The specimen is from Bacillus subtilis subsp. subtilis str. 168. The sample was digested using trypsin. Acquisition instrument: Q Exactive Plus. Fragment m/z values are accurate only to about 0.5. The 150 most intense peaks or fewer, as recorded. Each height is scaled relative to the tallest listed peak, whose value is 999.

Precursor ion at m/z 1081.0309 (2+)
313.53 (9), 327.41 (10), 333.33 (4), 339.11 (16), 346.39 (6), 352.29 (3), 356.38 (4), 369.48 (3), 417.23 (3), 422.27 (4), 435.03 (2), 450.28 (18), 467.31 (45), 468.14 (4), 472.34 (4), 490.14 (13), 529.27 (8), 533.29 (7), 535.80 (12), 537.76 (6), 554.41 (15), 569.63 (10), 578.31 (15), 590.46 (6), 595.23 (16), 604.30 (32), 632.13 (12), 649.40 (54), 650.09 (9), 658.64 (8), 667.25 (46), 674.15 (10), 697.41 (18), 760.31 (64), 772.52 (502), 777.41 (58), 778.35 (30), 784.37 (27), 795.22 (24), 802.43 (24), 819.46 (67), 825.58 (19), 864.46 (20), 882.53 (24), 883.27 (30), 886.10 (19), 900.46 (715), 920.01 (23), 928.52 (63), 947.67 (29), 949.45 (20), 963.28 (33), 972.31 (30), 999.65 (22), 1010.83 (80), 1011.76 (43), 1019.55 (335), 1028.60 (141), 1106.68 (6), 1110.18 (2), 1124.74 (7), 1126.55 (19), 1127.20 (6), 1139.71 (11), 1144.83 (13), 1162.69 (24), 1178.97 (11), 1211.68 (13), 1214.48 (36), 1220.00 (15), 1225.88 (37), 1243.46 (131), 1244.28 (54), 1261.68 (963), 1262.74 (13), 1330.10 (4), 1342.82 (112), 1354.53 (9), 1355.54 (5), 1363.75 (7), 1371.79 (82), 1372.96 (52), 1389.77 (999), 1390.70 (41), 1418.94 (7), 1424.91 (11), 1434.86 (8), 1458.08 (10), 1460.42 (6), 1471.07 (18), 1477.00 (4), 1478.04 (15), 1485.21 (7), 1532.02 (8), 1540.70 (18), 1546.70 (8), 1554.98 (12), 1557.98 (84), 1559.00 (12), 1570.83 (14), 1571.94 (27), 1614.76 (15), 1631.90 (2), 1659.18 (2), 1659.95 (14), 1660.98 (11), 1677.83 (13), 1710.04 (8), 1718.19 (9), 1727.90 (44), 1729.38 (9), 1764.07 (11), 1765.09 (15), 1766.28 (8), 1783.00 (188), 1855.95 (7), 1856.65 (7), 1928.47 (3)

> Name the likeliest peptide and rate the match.
SYQPQSQQQSVQPQLQSIS
Reliability: firm, 99%

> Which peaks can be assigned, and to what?
m/z 604.30: b5
m/z 772.52: y7
m/z 802.43: b7-NH3
m/z 819.46: b7
m/z 882.53: y8-H2O
m/z 900.46: y8
m/z 947.67: b8
m/z 999.65: y9
m/z 1028.60: y18-H2O 2+ or b18 2+
m/z 1162.69: b10
m/z 1261.68: b11
m/z 1262.74: b11 13C
m/z 1342.82: y12
m/z 1371.79: b12-H2O
m/z 1372.96: b12-H2O 13C
m/z 1389.77: b12
m/z 1390.70: b12 13C
m/z 1557.98: y14
m/z 1559.00: y14 13C
m/z 1727.90: b15
m/z 1783.00: y16

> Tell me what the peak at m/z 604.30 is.
m/z 604.30 is labelled b5, which refers to the first 5 residues (SYQPQ), charge 1+.